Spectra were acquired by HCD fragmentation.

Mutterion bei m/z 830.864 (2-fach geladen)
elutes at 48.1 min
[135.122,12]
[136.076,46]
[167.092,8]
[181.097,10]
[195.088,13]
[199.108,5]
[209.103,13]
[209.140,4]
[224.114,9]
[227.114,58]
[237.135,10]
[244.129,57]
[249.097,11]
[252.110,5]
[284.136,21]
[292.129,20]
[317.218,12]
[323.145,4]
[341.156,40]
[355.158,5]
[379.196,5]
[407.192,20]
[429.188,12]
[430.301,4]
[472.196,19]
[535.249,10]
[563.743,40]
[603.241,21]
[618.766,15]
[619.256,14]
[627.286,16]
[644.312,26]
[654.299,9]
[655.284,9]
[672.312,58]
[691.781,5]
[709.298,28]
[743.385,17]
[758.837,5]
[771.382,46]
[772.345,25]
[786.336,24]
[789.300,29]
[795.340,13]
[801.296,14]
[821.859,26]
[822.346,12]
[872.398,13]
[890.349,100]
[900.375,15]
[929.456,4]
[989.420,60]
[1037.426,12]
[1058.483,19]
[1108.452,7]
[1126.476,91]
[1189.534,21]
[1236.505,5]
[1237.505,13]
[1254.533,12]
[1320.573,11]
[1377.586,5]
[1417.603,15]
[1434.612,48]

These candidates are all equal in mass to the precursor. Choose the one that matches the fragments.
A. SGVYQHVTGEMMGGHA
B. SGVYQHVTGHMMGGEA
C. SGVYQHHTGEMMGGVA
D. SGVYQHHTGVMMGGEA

Answer A: SGVYQHVTGEMMGGHA. Matching the b and y ions to the spectrum gives 26 for A, 16 for B, 12 for C and 12 for D.

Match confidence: 99%
Peaks accounted for: 890.349 -> y9; 1126.476 -> y11; 989.420 -> y10; 227.114 -> y2; 672.312 -> b6; 244.129 -> b3; 1434.612 -> b14; 136.076 -> imm. Y; 771.382 -> b7; 563.743 -> y11++; 341.156 -> y4; 789.300 -> y8; 709.298 -> y13++; 821.859 -> parent-H2O++; 644.312 -> a6; 786.336 -> b15++; 1189.534 -> b11; 603.241 -> y6; 284.136 -> y3; 407.192 -> b4; 292.129 -> internal YQ; 1058.483 -> b10; 472.196 -> y5; 743.385 -> a7; 618.766 -> y12-H2O++; 1417.603 -> y13; 619.256 -> y12-NH3++; 209.103 -> y2-H2O; 1237.505 -> y12-NH3; 195.088 -> internal GH; 822.346 -> parent-NH3++; 429.188 -> internal YQH; 1254.533 -> y12; 1320.573 -> b12; 535.249 -> b5; 237.135 -> internal HV; 655.284 -> b6-NH3; 654.299 -> b6-H2O; 167.092 -> internal GH-CO; 1108.452 -> y11-H2O; 252.110 -> internal GGH; 758.837 -> y14++; 1377.586 -> b13; 1236.505 -> y12-H2O; 379.196 -> a4; 929.456 -> b9; 323.145 -> y4-H2O; 209.140 -> internal HV-CO